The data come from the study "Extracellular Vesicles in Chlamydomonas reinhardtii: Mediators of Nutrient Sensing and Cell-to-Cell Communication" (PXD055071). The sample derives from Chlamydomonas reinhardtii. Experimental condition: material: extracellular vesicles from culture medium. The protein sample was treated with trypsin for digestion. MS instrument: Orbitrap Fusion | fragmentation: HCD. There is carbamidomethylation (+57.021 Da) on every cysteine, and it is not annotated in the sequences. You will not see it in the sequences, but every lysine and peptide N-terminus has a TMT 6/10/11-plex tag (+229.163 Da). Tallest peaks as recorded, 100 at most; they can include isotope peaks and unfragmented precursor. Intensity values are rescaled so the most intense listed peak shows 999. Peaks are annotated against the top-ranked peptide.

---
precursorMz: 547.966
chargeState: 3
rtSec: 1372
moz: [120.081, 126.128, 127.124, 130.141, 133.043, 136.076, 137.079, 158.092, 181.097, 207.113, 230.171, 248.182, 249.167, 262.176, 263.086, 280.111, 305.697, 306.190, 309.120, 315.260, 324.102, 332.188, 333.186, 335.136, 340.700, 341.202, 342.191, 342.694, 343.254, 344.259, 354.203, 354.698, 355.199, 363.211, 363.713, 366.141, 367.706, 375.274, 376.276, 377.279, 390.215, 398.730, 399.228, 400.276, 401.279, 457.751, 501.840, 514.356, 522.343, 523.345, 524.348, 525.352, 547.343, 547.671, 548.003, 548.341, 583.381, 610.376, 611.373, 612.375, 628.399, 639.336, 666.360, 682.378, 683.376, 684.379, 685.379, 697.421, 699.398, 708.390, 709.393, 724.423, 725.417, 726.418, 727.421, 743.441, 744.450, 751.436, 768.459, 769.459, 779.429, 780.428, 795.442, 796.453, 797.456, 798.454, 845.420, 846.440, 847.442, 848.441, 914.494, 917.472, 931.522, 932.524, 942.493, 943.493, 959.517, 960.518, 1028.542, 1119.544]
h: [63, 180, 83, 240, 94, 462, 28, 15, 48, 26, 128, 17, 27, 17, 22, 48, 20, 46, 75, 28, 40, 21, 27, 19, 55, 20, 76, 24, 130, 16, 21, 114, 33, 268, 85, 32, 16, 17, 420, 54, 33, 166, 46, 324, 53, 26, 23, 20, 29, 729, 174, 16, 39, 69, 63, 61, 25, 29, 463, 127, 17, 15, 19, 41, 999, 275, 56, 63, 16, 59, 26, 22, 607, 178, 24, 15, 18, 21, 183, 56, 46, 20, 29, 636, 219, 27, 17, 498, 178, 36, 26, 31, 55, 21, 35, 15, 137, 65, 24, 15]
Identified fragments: y3 = 683.38; y2 = 523.35; b6 = 796.45; b5 = 725.42; y4 = 846.44; b4 = 611.37; imm. Y = 136.08; y1 = 376.28; b2 = 400.28; y3 M+1 = 684.38; reporter ion = 130.14; b6 M+1 = 797.46; a6 = 768.46; reporter ion = 126.13; y4 M+1 = 847.44; b5 M+1 = 726.42; y2 M+1 = 524.35; b7 = 959.52; b1 = 343.25; cleaved tag = 230.17; b4 M+1 = 612.38; imm. C(cam) = 133.04; reporter ion = 127.12; y3^2+ = 342.19; b7 M+1 = 960.52; imm. F = 120.08; a5 = 697.42; b5-17 = 708.39; a6 M+1 = 769.46; y3 M+2 = 685.38; a7 = 931.52; y1 M+1 = 377.28; b2 M+1 = 401.28; b6-17 = 779.43; internal YC = 324.10; y4 M+2 = 848.44; b7-17 = 942.49; y5 = 917.47; imm. Y M+1 = 137.08; a1 = 315.26; b6 M+2 = 798.45; b5-17 M+1 = 709.39; a4 = 583.38; b5 M+2 = 727.42; y3^2+ M+1 = 342.69; a7 M+1 = 932.52; b6-17 M+1 = 780.43; y2^2+ = 262.18; b1 M+1 = 344.26; y2 M+2 = 525.35; b8 = 1119.54; b7-17 M+1 = 943.49
Ranking:
  IGPNNAYCFK	firm, 99%
Modified residues: only the fixed ones; Monoisotopic mass: 1640.8750 Da; Backbone bonds with an ion: 8 of 9; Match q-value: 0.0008; Protein: Pherophorin domain-containing protein (CHLRE_17g696700v5, A0A2K3CNM5); Location: 259-268; Precursor neutral mass: 1640.876 Da; Order not fixed by the main ion series: P3-N4